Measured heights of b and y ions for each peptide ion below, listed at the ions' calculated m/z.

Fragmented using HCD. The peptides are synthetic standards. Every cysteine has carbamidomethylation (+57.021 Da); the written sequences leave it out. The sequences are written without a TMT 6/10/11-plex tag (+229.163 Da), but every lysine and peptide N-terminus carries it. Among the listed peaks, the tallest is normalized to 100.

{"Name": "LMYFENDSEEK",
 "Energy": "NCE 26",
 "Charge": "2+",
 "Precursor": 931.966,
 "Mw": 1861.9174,
 "Mz": [343.254, 376.276, 474.295, 505.318, 637.358, 721.393, 784.427, 913.469, 950.463, 1079.505, 1142.539, 1226.574, 1389.637, 1520.678],
 "int": [75, 50, 75, 25, 50, 100, 25, 50, 50, 25, 75, 50, 50, 50],
 "annotation": ["b1", "y1", "b2", "y2", "b3", "y4", "b4", "b5", "y6", "y7", "b7", "y8", "y9", "y10"]}

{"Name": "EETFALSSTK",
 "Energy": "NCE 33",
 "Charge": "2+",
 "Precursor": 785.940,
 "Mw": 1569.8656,
 "Mz": [359.213, 376.276, 477.323, 488.255, 564.355, 589.303, 651.387, 736.371, 764.472, 807.409, 835.509, 920.493, 982.577, 1007.525, 1083.625, 1094.557, 1195.604, 1212.667],
 "int": [57, 56, 34, 76, 47, 56, 100, 61, 76, 92, 57, 54, 30, 19, 31, 7, 7, 19],
 "annotation": ["b1", "y1", "y2", "b2", "y3", "b3", "y4", "b4", "y5", "b5", "y6", "b6", "y7", "b7", "y8", "b8", "b9", "y9"]}

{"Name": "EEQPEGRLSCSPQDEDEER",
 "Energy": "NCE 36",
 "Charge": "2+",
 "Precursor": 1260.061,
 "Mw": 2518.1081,
 "Mz": [175.119, 304.162, 359.213, 433.204, 488.255, 548.231, 616.314, 677.274, 839.360, 842.409, 921.928, 1016.437, 1017.412, 1043.963, 1080.958, 1173.005, 1842.849],
 "int": [61, 66, 14, 92, 30, 27, 34, 100, 22, 19, 16, 31, 14, 27, 32, 22, 19],
 "annotation": ["y1", "y2", "b1", "y3", "b2", "y4", "b3", "y5", "y14²⁺", "b5", "b14²⁺", "y17²⁺", "y8", "b16²⁺", "y18²⁺", "b18²⁺", "b14"]}

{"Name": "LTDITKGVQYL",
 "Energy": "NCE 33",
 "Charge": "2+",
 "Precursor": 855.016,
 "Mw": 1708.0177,
 "Mz": [132.102, 295.165, 343.254, 423.224, 444.302, 559.329, 565.863, 594.374, 633.369, 643.908, 672.413, 707.937, 773.461, 789.469, 936.572, 1037.619, 1130.719, 1150.703, 1187.740, 1265.730, 1286.808, 1366.778],
 "int": [3, 2, 35, 3, 12, 62, 24, 19, 1, 49, 12, 100, 7, 55, 7, 13, 4, 18, 3, 6, 3, 10],
 "annotation": ["y1", "y2", "b1", "y3", "b2", "b3", "b6²⁺", "b7²⁺", "y9²⁺", "b8²⁺", "b4", "b9²⁺", "b5", "b10²⁺", "y6", "y7", "b6", "y8", "b7", "y9", "b8", "y10"]}

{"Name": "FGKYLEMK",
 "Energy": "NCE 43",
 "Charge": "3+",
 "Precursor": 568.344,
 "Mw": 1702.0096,
 "Mz": [376.276, 377.239, 396.263, 434.260, 477.794, 507.316, 534.336, 598.858, 635.386, 636.359, 663.896, 664.378, 749.443, 791.518, 912.506, 954.581],
 "int": [88, 47, 28, 20, 49, 100, 39, 70, 25, 73, 51, 33, 57, 13, 46, 9],
 "annotation": ["y1", "b1", "b3²⁺", "b2", "b4²⁺", "y2", "b5²⁺", "b6²⁺", "y6²⁺", "y3", "y7²⁺", "b7²⁺", "y4", "b3", "y5", "b4"]}

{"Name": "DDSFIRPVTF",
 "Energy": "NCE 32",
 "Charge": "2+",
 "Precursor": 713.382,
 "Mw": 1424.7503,
 "Mz": [166.086, 267.134, 345.197, 460.224, 463.255, 482.258, 530.785, 547.256, 580.319, 619.356, 630.843, 694.325, 732.440, 807.409, 879.509, 963.510, 966.541, 1081.568],
 "int": [17, 31, 27, 73, 29, 100, 6, 19, 19, 12, 36, 72, 9, 42, 9, 15, 100, 51],
 "annotation": ["y1", "y2", "b1", "b2", "y4", "b6²⁺", "b7²⁺", "b3", "b8²⁺", "y5", "b9²⁺", "b4", "y6", "b5", "y7", "b6", "y8", "y9"]}

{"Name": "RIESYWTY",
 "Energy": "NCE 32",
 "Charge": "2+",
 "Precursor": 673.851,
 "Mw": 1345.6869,
 "Mz": [182.081, 283.129, 358.219, 386.271, 439.750, 469.208, 499.355, 532.790, 583.314, 628.398, 715.430, 878.493, 1064.573, 1165.620],
 "int": [43, 62, 20, 11, 51, 3, 3, 92, 64, 15, 19, 100, 49, 12],
 "annotation": ["y1", "y2", "b4²⁺", "b1", "b5²⁺", "y3", "b2", "b6²⁺", "b7²⁺", "b3", "b4", "b5", "b6", "b7"]}

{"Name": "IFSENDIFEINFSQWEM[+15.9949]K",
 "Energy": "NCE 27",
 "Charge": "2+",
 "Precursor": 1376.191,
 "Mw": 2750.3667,
 "Mz": [343.254, 376.276, 490.323, 523.311, 577.355, 652.354, 706.397, 820.440, 838.433, 935.467, 966.492, 1048.551, 1053.524, 1195.620, 1200.592, 1205.067, 1314.635, 1324.662, 1427.719, 1437.746, 1551.789, 1556.762, 1698.858, 1703.830, 1816.914],
 "int": [45, 35, 28, 38, 15, 27, 33, 24, 30, 100, 14, 72, 29, 29, 18, 7, 52, 42, 26, 42, 10, 13, 7, 18, 11],
 "annotation": ["b1", "y1", "b2", "y2", "b3", "y3", "b4", "b5", "y4", "b6", "y5", "b7", "y6", "b8", "y7", "y17²⁺", "y8", "b9", "y9", "b10", "b11", "y10", "b12", "y11", "y12"]}

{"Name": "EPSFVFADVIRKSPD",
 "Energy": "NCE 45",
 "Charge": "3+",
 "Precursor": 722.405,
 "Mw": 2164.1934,
 "Mz": [231.098, 318.130, 359.213, 456.266, 472.790, 522.324, 543.298, 675.387, 688.890, 690.366, 789.434, 811.959, 831.489, 855.475, 904.001, 936.503, 1007.540, 1043.641, 1122.567, 1158.668, 1221.635, 1229.705, 1376.774, 1475.842],
 "int": [17, 3, 100, 8, 3, 29, 26, 12, 4, 50, 35, 4, 3, 3, 8, 6, 2, 10, 12, 4, 2, 6, 9, 3],
 "annotation": ["y2", "y3", "b1", "b2", "y6²⁺", "y7²⁺", "b3", "y4", "y10²⁺", "b4", "b5", "y12²⁺", "y5", "y13²⁺", "y14²⁺", "b6", "b7", "y7", "b8", "y8", "b9", "y9", "y10", "y11"]}

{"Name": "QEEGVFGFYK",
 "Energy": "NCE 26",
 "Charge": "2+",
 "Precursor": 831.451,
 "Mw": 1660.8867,
 "Mz": [358.229, 376.276, 487.271, 539.339, 588.319, 616.314, 673.335, 686.407, 743.429, 772.404, 890.497, 919.472, 976.494, 989.566, 1046.587, 1123.562, 1175.630, 1286.625, 1304.672],
 "int": [62, 65, 64, 42, 8, 69, 28, 20, 68, 79, 100, 48, 23, 15, 73, 36, 52, 41, 73],
 "annotation": ["b1", "y1", "b2", "y2", "y8²⁺", "b3", "b4", "y3", "y4", "b5", "y5", "b6", "b7", "y6", "y7", "b8", "y8", "b9", "y9"]}

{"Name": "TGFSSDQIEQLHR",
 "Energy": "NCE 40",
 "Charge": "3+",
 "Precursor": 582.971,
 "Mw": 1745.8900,
 "Mz": [156.593, 175.119, 312.178, 331.218, 341.685, 388.239, 425.262, 535.308, 553.320, 622.340, 682.363, 709.372, 795.447, 824.399, 923.506, 952.457, 1038.533, 1065.541, 1194.584],
 "int": [4, 71, 35, 18, 1, 64, 26, 100, 44, 56, 93, 27, 35, 92, 8, 34, 4, 2, 2],
 "annotation": ["y2²⁺", "y1", "y2", "b1", "y5²⁺", "b2", "y3", "b3", "y4", "b4", "y5", "b5", "y6", "b6", "y7", "b7", "y8", "b8", "b9"]}

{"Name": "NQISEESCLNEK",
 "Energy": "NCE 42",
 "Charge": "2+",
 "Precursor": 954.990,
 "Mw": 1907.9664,
 "Mz": [344.213, 376.276, 472.272, 505.318, 585.356, 619.361, 672.388, 732.445, 801.430, 892.476, 930.473, 979.508, 1017.505, 1108.551, 1177.536, 1237.593, 1324.625],
 "int": [76, 50, 100, 21, 30, 21, 17, 10, 17, 4, 12, 8, 6, 4, 2, 2, 3],
 "annotation": ["b1", "y1", "b2", "y2", "b3", "y3", "b4", "y4", "b5", "y5", "b6", "y6", "b7", "y7", "b8", "y8", "y9"]}